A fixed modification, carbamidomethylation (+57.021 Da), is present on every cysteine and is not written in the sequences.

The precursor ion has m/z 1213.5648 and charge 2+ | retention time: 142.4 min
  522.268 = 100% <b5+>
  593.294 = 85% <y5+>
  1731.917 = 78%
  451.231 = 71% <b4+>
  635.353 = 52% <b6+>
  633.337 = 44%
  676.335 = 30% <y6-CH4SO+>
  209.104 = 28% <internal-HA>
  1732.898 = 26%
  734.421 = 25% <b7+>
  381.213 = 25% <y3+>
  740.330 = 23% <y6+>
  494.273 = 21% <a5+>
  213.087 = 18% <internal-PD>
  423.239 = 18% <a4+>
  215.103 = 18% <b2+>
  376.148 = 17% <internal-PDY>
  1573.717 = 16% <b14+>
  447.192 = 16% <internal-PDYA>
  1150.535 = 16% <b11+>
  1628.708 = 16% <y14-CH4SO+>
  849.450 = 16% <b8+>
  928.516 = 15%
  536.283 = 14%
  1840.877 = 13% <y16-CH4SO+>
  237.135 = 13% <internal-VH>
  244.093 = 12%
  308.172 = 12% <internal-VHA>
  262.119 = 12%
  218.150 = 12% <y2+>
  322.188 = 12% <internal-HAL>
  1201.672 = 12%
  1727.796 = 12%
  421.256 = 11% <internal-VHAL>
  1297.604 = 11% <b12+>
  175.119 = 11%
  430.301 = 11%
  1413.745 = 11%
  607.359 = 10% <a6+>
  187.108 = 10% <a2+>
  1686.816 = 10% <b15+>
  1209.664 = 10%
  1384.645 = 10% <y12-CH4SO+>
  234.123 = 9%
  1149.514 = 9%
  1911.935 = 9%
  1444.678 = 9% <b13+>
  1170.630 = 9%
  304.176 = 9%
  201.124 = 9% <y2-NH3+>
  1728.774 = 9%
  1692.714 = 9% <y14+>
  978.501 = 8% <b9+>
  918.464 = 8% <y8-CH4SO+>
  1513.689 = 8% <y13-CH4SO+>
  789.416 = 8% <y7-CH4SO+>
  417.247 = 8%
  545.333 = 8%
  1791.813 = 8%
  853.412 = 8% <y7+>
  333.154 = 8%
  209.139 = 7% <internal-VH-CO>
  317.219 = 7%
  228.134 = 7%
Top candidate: DVVHALVDEGDFFEIM[+15.9949]PDYAK
How sure: almost certain, 99%
PTMs: oxidation on M16
Monoisotopic mass: 2425.1148 Da
Precursor mass error: +0.1 ppm
Matched intensity: 69%
Bond coverage: 15 of 20
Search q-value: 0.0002
Organism: Caenorhabditis elegans
Residues whose order the peaks leave open: D1-V2, V3-H4, G10-D11, P17-D18, A20-K21

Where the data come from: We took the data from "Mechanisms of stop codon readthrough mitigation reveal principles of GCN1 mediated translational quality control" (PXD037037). The study's record names Caenorhabditis elegans and Homo sapiens. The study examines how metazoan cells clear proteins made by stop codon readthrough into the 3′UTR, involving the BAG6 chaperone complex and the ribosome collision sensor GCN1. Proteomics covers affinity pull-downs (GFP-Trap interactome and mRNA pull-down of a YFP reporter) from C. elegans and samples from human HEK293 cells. The enzyme used for digestion was trypsin. Measured on Q Exactive HF (HCD).